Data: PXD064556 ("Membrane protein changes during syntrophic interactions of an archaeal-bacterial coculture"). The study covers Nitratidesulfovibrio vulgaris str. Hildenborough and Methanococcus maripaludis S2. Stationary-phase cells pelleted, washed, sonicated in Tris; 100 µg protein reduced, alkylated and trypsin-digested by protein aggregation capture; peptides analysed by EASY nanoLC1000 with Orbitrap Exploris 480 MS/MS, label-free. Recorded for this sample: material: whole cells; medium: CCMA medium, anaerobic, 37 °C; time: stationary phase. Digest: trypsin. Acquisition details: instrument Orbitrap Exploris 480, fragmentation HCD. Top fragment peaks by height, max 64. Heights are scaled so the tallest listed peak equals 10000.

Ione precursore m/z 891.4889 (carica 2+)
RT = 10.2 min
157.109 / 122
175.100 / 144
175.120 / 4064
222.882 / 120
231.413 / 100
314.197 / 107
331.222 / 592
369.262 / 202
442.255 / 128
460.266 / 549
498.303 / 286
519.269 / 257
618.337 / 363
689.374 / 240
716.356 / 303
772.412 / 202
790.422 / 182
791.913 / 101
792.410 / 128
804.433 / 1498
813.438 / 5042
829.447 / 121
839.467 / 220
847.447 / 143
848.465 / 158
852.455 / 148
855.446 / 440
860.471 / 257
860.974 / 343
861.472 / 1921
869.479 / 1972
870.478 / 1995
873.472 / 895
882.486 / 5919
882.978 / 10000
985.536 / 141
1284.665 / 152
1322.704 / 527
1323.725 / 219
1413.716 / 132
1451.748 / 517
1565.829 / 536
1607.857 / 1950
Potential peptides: {"VIREQGGVTPVGEERR": "90%"}
Elemental formula: C74H128N26O25
Matched intensity: 62%
Cleavages seen: 6 of 15
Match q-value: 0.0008
Organism: Nitratidesulfovibrio vulgaris
Fragment matches: prec-NH3++ 882.978, prec-H2O++ 882.486, y1 175.120, b15 1607.857, b15++ 804.433, y2 331.222, y3 460.266, b13 1322.704, b14 1451.748, b4 498.303, b8 839.467, b3 369.262, y12 1284.665, y13 1413.716, y3-H2O 442.255, y1-H2O 157.109, y2-NH3 314.197